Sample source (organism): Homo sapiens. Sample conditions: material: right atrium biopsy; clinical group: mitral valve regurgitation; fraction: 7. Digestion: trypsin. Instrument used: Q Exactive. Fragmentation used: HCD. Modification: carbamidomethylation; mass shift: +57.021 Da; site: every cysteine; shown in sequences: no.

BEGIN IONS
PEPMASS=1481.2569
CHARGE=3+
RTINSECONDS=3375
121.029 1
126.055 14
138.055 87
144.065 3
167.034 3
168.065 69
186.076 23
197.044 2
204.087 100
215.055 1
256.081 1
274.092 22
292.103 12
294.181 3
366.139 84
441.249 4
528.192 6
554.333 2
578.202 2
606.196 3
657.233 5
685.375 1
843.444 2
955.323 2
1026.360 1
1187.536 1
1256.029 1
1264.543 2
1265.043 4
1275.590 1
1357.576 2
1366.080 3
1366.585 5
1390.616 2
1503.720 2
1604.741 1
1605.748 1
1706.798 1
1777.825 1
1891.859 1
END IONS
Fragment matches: 138.055 HexNAc fragment, 144.065 HexNAc fragment, 168.065 HexNAc-2H2O, 186.076 HexNAc-H2O, 204.087 HexNAc, 274.092 NeuAc-H2O, 292.103 NeuAc, 294.181 y2, 366.139 HexHexNAc, 441.249 y3, 528.192 Hex2HexNAc, 554.333 y4, 578.202 a5, 606.196 b5, 657.233 HexHexNAcNeuAc, 685.375 y5, 843.444 y7, 955.323 b8, 1026.360 b9, 1187.536 y10, 1264.543 Y0^2+, 1265.043 Y0^2+ iso1, 1366.080 Y1^2+, 1366.585 Y1^2+ iso1
Top candidate: CSDGWSFDATTLDDN[+1913.6770]GTMLFFK - 0.90
Molecular formula: C184H277N31O91S2 | Matched intensity: 92% | Bonds covered: 9 of 21 | From protein: Hemopexin (HPX, P02790) | Location: 50-71 | Measured neutral mass: 4440.749 Da | Order not fixed by the main ion series: C1-W5, S6-D8, T10-L12, D13-N15, G16-T17, F21-K22